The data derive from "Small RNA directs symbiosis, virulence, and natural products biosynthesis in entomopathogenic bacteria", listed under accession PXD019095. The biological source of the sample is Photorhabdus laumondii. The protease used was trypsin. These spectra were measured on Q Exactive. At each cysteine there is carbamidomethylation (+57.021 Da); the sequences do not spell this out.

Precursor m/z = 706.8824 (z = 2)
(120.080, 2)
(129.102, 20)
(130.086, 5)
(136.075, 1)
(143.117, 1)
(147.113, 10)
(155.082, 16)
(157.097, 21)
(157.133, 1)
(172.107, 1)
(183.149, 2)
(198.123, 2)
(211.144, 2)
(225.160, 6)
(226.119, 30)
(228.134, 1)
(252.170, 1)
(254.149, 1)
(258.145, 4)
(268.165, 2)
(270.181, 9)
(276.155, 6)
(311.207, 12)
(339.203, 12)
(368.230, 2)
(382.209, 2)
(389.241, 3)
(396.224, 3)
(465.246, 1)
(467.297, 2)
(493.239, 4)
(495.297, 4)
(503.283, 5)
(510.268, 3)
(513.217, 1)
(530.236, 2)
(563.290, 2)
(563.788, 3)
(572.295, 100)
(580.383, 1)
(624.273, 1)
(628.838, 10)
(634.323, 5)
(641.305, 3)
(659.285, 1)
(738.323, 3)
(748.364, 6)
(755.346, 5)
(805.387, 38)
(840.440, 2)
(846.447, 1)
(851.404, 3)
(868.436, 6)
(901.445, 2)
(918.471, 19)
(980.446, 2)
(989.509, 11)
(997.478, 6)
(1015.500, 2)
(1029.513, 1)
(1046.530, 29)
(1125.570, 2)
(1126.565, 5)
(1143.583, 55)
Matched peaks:
129.102 a2
130.086 y1-NH3
147.113 y1
155.082 int PG
157.097 b2
183.149 int LP-CO
211.144 int LP
226.119 int PGA
228.134 int NL
252.170 b3-H2O
258.145 y2-H2O
268.165 int LPG
270.181 b3
276.155 y2
339.203 int LPGA
389.241 y3
396.224 int PGALG
467.297 a6
495.297 b6
503.283 y4
510.268 int PGALGN
563.290 y11-H2O^2
563.788 y11-NH3^2
572.295 y11^2
628.838 y12^2
634.323 y5
748.364 y6
805.387 y7
901.445 y8-NH3
918.471 y8
989.509 y9
1029.513 y10-NH3
1046.530 y10
1125.570 y11-H2O
1126.565 y11-NH3
1143.583 y11
Sequence: GVLPGALGNMNLEK, secure
Modified residues: none
Chemical formula: C61H105N17O19S
Calculated mass: 1411.7493 Da
Error: +0.6 ppm
Intensity explained: 85%
Protein: ABC transporter substrate-binding protein (GPY51_01635, A0A6L9JFS6)
Measured neutral mass: 1411.750 Da